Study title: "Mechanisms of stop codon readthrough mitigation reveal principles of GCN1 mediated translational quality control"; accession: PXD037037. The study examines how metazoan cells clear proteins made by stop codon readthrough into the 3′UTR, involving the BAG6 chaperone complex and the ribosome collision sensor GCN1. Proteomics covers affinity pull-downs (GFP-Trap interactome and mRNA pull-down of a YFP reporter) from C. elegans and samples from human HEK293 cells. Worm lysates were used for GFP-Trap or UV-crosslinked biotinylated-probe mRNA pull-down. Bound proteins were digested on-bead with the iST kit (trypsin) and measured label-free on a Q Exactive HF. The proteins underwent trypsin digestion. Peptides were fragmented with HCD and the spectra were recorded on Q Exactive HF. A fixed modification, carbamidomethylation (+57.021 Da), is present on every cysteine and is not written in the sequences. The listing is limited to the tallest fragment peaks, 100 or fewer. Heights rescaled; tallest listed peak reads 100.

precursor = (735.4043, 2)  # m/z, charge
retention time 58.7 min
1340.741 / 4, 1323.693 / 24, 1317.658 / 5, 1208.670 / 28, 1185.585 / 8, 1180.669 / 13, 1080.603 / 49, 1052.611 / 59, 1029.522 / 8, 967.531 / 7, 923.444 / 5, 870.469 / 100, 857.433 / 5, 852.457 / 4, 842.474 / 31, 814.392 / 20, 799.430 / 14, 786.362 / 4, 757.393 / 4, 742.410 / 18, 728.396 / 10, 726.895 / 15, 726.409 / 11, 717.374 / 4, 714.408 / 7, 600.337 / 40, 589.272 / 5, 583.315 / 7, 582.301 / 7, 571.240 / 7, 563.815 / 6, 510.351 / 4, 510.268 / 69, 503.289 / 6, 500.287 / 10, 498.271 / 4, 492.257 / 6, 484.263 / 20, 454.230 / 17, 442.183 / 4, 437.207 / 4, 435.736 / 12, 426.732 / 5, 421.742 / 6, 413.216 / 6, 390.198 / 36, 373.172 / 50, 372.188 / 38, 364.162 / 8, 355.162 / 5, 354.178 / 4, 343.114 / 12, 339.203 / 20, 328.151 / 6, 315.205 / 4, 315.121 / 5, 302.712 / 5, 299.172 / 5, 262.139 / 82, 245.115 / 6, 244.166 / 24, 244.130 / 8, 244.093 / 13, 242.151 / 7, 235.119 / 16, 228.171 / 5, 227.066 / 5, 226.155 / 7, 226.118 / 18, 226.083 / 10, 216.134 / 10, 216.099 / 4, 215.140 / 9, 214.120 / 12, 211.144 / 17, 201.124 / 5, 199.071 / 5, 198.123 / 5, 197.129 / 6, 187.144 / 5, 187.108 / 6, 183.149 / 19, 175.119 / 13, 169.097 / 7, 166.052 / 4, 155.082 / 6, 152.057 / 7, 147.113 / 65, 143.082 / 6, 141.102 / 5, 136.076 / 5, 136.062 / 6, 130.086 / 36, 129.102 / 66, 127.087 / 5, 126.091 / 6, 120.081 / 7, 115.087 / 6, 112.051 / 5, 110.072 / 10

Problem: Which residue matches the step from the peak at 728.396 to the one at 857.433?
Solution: It works out to 129.037, which fits glutamate (E) (residue mass 129.043).

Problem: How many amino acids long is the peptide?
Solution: 13 residues in total.

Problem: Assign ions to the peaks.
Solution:
y1-H2O: 129.102
y1-NH3: 130.086
int AP-CO: 141.102
y1: 147.113
int AP: 169.097
int PI-CO: 183.149
a2: 187.144
b2-H2O: 197.129
int PI: 211.144
b2: 215.140
int QD-CO: 216.099
int GAP: 226.118
int IQ: 242.151
int QD: 244.093
y2-H2O: 244.130
y2-NH3: 245.115
y2: 262.139
int PIQ: 339.203
int EGAP: 355.162
y3-H2O: 372.188
y3-NH3: 373.172
y3: 390.198
b8-H2O++: 426.732
b8++: 435.736
int PIQD: 454.230
b9++: 484.263
b4: 500.287
y4: 503.289
y10++: 563.815
y5-NH3: 583.315
y5: 600.337
p-NH3++: 726.895
y7: 728.396
b6: 742.410
b7: 799.430
a8: 842.474
b8-H2O: 852.457
y8: 857.433
b8: 870.469
b9: 967.531
a10: 1052.611
b10: 1080.603
a11: 1180.669
b11: 1208.670
b12: 1323.693

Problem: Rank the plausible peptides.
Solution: LTERLEGAPIQDK
Chance of being right: 99%

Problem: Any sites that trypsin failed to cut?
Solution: Cleavage was missed after R4, for a total of 1.

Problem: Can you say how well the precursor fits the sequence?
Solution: m/z calculated: 735.4016. Resulting error: +3.7 ppm.